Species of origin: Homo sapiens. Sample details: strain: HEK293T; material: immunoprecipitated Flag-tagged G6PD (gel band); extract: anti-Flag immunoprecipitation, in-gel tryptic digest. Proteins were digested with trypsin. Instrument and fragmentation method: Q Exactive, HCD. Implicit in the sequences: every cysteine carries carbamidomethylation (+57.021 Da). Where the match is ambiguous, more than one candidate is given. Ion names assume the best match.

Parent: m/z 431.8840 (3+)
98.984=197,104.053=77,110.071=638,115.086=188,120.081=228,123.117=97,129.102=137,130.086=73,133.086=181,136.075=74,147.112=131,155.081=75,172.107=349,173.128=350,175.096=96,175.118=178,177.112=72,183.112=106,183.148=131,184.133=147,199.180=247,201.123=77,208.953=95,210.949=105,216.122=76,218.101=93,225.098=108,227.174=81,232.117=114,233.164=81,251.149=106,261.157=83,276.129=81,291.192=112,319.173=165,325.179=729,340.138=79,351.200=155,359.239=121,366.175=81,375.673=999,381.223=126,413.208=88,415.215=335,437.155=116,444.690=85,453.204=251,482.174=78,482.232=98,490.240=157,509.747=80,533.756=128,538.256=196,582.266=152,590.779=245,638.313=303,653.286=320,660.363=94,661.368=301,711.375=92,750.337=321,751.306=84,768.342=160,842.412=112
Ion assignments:
y4 413.21
y7 711.38
y8 842.41
y9^2+ 490.24
y10^2+ 533.76
y11^2+ 590.78
b7 768.34
b9^2+ 509.75
y11-NH3^2+ 582.27
b4-NH3^2+ 218.10
b7-H2O 750.34
b7-H2O^2+ 375.67
imm M 104.05
imm H 110.07
Putative IDs:
  LNSHMNALHLGS: 99%
Mods: none | Formula: C54H88N18O17S | Backbone bonds with an ion: 8 of 11 | Protein's organism: Homo sapiens | Measured neutral mass: 1292.630 Da